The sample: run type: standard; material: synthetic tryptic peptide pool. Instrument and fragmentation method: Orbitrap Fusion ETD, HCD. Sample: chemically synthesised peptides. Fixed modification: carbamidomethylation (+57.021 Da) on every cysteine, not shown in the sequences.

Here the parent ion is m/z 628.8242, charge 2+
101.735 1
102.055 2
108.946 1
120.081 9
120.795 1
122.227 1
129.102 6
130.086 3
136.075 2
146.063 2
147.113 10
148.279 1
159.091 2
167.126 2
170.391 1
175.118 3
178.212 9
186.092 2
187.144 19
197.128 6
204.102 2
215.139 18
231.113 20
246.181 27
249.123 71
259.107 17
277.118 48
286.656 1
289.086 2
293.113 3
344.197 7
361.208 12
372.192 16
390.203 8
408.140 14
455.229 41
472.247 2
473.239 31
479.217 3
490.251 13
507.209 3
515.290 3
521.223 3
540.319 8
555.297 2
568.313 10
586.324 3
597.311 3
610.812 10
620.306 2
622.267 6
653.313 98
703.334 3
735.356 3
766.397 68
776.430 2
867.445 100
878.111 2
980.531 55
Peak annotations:
102.055  a(1)
120.081  immonium F
129.102  y(1)-H2O
130.086  y(1)-NH3
136.075  immonium Y
147.113  y(1)
187.144  int LT-CO
197.128  int LT-H2O
215.139  int LT
246.181  y(2)
249.123  a(2)
259.107  b(2)-H2O
277.118  b(2)
293.113  int YE
361.208  y(3)
372.192  b(3)-H2O
390.203  b(3)
408.140  int YED
472.247  y(4)-H2O
473.239  b(4)-H2O
490.251  y(4)
507.209  int YEDV
521.223  int IYED
555.297  y(9)-H2O(2+)
586.324  b(5)-H2O
620.306  precursor-NH3(2+)
653.313  y(5)
766.397  y(6)
867.445  y(7)
980.531  y(8)
Peptide: EFLTIYEDVK - very high
Modifications: none
Formula: C59H89N11O19
Backbone bonds with an ion: 8 of 9
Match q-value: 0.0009
Measured neutral mass: 1255.634 Da